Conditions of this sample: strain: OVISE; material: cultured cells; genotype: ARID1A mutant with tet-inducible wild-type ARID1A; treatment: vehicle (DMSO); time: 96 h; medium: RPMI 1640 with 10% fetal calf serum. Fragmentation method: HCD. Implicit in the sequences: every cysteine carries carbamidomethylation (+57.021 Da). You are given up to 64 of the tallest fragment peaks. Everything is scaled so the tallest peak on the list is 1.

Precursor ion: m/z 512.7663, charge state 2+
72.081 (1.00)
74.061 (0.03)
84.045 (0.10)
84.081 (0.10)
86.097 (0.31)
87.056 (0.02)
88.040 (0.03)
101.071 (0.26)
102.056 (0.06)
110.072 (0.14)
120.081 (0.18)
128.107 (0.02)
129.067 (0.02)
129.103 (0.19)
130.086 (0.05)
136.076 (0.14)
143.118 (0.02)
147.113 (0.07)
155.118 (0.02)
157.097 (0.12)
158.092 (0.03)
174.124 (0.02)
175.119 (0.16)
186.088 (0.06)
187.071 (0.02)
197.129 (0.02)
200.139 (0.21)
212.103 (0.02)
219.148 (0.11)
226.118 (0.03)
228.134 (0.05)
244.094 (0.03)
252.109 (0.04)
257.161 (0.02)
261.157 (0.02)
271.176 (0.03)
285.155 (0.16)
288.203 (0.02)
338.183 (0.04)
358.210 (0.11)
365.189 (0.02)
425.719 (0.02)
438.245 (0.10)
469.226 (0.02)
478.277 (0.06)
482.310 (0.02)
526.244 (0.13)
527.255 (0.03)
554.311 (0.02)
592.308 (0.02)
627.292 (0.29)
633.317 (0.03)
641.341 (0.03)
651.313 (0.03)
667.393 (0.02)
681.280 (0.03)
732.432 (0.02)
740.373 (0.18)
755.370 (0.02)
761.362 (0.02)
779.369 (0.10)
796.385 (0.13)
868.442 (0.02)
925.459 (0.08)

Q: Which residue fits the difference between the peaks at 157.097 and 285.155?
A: Subtraction gives 128.058, which matches the residue mass of glutamine (Q) (128.059).

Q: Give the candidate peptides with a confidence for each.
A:
* VGQLTGMYR (99%)

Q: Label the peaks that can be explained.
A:
175.119 y1
338.183 y2
469.226 y3
526.244 y4
627.292 y5
740.373 y6
868.442 y7
925.459 y8
157.097 b2
285.155 b3
158.092 y1-17
425.719 y7-18^2+
129.103 a2
257.161 a3
186.088 int GQ
72.081 imm(V)
74.061 imm(T)
84.045 imm(Q-17)
86.097 imm(L/I)
101.071 imm(Q)
136.076 imm(Y)

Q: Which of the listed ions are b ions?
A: b2 and b3.

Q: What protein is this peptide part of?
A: Pre-mRNA-processing-splicing factor 8 (PRPF8, Q6P2Q9), residues 585 to 593.